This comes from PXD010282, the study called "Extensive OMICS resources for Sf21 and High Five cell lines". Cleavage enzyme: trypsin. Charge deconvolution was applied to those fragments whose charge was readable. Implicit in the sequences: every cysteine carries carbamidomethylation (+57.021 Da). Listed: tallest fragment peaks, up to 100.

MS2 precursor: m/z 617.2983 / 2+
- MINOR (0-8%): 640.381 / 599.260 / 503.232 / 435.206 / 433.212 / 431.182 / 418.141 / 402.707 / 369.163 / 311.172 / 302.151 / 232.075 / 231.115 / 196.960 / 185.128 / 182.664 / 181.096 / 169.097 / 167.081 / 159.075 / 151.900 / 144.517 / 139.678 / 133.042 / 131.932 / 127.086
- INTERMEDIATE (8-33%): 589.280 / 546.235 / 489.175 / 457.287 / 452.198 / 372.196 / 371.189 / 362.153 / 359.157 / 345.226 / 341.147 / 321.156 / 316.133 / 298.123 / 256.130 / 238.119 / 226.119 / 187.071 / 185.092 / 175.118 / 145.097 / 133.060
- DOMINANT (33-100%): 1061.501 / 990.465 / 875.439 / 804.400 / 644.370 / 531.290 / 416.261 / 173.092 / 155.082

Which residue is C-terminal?
R = arginine.

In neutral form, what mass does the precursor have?
1232.582 Da. Working: subtract the proton mass 1.00728 from the m/z, then multiply by 2.

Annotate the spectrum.
531.29: y5
416.26: y4
804.40: y7
644.37: y6
990.47: y9
875.44: y8
1061.50: y10
155.08: b2-H2O
173.09: b2
226.12: b3-H2O
145.10: a2
341.15: b4-H2O
345.23: y3
175.12: y1
359.16: b4
371.19: int LN[+0.9840]AA
187.07: int AD
402.71: y7 2+
159.08: int AD-CO
232.08: int AC
418.14: int ADAC
133.04: immonium C(cam)

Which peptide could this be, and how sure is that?
* ATADACLN[+0.9840]AAVR | high

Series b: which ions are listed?
b2 and b4.

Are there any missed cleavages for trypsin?
No.

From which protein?
Atlastin-like isoform X1 (LOC113501762, A0A7E5WDP5, Trichoplusia ni), residues 333 to 344.